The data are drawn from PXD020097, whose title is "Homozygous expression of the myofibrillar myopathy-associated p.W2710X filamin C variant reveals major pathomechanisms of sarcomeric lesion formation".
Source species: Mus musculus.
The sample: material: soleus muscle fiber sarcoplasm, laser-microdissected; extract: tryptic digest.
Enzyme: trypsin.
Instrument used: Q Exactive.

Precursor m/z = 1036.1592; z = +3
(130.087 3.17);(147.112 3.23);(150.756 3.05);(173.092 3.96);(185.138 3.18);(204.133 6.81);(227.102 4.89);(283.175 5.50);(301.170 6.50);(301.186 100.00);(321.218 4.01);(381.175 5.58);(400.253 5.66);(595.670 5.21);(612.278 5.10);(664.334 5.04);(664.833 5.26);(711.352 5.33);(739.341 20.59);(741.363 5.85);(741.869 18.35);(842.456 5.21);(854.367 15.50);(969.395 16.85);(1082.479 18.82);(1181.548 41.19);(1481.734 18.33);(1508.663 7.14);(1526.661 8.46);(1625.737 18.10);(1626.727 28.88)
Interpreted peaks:
y3+ 301.186
b14+ isotope 1626.727
y14+ 1481.734
b14+ 1625.737
b13+ 1526.661
b13-H2O+ 1508.663
y2+ 204.133
y14++ 741.363
y4+ 400.253
internal PGPE 381.175
y3-H2O+ 283.175
y12++ isotope 664.833
y8+ 842.456
y12++ 664.334
internal PE 227.102
a2+ 173.092
y1+ 147.112
y1-NH3+ 130.087
Best match: EASTGQWQLC(cam)HDLVPGPEC(cam)VVDDLVPGK (confidence 0.90)
PTMs: carbamidomethylation on C10 and carbamidomethylation on C19 | Calculated mass: 3105.4536 Da | Mass error: +0.7 ppm | Bond coverage: 8 of 27 | Protein: Obscurin (Obscn, A2AAJ9) | Organism: Mus musculus | Neutral mass: 3105.456 Da